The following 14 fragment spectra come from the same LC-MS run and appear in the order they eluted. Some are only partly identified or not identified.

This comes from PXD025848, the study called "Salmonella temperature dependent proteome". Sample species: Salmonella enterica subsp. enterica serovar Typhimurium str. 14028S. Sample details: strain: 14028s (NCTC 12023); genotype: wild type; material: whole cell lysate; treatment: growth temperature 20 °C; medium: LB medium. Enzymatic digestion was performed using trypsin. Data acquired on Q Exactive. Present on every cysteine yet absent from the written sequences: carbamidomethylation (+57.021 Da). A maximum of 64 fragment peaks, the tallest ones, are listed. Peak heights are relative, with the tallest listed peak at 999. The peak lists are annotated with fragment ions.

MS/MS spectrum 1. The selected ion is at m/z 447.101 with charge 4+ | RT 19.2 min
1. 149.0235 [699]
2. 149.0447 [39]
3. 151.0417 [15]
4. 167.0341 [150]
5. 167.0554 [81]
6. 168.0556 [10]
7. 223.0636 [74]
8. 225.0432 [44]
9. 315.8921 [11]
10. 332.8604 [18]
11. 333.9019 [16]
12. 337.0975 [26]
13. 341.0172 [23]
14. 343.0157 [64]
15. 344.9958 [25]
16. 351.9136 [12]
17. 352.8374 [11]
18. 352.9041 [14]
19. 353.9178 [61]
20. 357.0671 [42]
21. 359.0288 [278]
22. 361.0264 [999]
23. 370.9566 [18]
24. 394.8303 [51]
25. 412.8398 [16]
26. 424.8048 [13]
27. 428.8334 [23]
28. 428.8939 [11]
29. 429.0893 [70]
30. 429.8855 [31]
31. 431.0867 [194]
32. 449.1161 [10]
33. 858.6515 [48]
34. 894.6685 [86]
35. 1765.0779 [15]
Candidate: unassigned

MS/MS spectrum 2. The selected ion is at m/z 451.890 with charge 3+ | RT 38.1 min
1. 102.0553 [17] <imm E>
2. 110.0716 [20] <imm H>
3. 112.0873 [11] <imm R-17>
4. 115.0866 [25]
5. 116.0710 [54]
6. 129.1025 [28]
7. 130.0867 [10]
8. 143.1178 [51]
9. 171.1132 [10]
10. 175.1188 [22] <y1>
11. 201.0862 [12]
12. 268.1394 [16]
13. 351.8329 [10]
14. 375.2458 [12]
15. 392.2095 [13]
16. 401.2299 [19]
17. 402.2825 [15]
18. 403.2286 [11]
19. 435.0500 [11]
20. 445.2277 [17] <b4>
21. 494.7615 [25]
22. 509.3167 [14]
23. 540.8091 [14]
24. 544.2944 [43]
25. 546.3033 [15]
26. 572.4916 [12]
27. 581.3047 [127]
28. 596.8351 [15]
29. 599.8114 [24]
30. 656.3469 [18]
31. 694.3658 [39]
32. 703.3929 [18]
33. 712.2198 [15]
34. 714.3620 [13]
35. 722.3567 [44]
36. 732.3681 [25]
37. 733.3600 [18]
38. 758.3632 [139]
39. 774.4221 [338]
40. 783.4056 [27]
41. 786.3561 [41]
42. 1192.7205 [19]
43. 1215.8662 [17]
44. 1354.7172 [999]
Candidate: TTIEYRHDYR
Match confidence: 35%

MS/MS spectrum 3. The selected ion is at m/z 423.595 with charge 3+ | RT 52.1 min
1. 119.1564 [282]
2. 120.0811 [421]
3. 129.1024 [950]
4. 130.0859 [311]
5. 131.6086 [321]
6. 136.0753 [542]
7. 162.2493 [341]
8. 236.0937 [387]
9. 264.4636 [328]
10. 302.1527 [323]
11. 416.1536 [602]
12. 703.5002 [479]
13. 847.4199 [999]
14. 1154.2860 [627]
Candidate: unidentified

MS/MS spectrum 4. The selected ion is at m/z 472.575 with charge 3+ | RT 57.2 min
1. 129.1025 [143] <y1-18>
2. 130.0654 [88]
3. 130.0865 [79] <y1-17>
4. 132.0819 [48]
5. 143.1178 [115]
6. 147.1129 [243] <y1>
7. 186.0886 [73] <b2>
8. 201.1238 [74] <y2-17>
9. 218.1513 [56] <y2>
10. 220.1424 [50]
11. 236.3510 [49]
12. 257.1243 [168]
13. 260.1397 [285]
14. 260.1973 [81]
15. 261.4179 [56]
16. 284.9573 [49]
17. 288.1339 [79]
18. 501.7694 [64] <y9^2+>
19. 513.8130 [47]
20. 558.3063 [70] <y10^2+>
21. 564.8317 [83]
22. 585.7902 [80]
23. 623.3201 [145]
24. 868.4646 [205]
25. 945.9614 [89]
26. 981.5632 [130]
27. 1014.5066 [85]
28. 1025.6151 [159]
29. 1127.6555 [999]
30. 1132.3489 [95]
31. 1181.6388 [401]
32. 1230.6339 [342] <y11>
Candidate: GQDLDEARALEAK
Match confidence: 90%
Matched intensity: 24%

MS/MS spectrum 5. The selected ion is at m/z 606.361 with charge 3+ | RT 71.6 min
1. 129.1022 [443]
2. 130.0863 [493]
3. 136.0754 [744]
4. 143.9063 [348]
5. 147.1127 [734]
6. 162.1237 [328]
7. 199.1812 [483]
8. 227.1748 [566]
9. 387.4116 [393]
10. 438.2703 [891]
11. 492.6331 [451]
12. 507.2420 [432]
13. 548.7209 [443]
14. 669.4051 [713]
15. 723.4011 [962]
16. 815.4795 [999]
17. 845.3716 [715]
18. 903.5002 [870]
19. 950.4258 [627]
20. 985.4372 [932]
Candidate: unknown

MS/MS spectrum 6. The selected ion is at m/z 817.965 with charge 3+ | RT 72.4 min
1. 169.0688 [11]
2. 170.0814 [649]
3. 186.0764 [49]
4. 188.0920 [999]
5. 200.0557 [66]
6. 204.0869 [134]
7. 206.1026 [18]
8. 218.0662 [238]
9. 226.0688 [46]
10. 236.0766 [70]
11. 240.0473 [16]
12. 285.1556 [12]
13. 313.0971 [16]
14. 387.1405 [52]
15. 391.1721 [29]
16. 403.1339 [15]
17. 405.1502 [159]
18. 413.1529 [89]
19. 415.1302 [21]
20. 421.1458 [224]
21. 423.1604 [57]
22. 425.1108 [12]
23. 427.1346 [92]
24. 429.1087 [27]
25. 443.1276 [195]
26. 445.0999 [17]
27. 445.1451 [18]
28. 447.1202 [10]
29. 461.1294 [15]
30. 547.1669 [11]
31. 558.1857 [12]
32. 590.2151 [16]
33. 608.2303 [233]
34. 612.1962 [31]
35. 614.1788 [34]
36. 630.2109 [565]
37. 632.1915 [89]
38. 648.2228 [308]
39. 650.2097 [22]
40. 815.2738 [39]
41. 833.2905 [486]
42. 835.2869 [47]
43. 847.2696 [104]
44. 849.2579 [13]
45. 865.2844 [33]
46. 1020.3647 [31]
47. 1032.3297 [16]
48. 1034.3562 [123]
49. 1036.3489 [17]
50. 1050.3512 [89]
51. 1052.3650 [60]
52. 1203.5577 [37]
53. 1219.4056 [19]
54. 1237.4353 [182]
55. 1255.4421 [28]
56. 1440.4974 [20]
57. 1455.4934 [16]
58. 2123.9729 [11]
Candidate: unknown

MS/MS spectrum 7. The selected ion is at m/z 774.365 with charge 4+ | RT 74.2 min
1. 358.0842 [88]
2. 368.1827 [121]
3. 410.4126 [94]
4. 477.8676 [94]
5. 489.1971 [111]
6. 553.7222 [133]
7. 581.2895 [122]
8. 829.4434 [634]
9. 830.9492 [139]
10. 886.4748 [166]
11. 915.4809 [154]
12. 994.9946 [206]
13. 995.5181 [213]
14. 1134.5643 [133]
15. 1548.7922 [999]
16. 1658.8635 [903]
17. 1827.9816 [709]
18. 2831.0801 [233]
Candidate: none found

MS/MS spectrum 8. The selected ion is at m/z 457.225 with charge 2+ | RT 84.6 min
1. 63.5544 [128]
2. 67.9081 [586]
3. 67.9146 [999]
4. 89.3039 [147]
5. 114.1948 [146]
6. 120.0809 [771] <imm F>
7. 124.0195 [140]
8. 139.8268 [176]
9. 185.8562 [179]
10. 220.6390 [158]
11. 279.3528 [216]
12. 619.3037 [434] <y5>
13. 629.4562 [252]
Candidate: FFDDLTR
Match confidence: 55%

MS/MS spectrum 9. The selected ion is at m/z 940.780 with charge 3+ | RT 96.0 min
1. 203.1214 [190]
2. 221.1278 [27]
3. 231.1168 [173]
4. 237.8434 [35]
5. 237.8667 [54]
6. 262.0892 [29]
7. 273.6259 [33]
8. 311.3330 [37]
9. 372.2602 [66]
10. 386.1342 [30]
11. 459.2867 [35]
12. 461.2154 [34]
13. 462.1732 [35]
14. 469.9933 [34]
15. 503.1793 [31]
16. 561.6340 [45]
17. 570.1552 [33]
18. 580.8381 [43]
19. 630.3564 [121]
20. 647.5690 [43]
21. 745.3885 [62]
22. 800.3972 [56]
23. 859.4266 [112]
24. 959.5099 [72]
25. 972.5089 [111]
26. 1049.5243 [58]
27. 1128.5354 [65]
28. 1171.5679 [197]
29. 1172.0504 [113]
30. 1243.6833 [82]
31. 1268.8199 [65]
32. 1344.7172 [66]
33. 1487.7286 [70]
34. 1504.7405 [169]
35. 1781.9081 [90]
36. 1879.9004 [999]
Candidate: no peptide assigned

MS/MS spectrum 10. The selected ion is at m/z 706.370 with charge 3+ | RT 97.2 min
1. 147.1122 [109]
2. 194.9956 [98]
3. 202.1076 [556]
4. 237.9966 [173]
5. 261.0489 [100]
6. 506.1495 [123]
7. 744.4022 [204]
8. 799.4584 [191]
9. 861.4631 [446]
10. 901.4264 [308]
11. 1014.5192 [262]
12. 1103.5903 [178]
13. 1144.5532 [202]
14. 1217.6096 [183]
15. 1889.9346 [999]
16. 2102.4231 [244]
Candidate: unknown

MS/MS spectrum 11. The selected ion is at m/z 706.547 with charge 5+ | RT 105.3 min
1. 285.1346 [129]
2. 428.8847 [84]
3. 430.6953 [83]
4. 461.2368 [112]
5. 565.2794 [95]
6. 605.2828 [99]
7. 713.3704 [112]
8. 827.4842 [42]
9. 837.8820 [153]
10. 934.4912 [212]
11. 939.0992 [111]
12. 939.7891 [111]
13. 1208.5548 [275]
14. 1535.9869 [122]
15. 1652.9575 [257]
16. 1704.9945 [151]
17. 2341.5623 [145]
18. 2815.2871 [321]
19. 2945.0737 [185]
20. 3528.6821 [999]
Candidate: unidentified

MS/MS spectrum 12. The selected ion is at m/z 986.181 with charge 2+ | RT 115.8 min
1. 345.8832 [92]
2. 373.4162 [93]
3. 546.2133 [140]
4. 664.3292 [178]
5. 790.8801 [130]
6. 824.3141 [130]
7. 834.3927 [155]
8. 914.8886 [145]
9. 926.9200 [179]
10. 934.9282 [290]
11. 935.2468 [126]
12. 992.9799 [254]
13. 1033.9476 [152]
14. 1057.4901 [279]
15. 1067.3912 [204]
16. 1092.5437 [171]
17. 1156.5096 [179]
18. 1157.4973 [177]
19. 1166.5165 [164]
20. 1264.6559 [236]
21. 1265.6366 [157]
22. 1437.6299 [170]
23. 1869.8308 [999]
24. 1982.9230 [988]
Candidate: not identified

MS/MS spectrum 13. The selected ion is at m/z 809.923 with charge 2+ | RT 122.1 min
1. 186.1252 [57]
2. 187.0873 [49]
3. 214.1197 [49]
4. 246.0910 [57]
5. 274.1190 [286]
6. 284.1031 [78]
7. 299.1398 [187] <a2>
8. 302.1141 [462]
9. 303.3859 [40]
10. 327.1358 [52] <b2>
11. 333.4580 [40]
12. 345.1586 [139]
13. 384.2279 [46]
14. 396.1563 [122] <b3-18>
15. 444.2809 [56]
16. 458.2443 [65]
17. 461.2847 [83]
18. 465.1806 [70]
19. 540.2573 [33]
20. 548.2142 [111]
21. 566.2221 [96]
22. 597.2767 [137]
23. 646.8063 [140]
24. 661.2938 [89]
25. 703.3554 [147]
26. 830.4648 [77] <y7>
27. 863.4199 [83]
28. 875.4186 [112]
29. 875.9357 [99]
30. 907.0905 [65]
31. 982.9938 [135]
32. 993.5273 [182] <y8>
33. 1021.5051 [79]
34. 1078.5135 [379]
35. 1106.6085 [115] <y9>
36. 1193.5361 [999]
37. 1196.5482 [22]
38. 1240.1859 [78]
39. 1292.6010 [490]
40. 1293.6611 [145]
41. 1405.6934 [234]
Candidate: YYSVIYNLIDEVK
Match confidence: 85%
Matched intensity: 12%

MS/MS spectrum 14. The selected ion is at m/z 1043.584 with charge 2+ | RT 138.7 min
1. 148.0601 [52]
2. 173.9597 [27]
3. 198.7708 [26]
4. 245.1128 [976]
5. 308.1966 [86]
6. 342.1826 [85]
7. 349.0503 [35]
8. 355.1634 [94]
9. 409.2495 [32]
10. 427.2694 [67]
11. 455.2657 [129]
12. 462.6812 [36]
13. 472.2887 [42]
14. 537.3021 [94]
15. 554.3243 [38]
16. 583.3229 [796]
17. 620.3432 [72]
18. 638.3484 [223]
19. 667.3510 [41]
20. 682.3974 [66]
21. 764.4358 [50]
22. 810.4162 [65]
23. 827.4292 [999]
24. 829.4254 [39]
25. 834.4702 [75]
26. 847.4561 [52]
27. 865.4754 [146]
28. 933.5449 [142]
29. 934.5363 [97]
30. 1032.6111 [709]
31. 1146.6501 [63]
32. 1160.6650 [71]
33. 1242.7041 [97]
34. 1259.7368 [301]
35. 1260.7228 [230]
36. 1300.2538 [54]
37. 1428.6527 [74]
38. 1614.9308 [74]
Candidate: not identified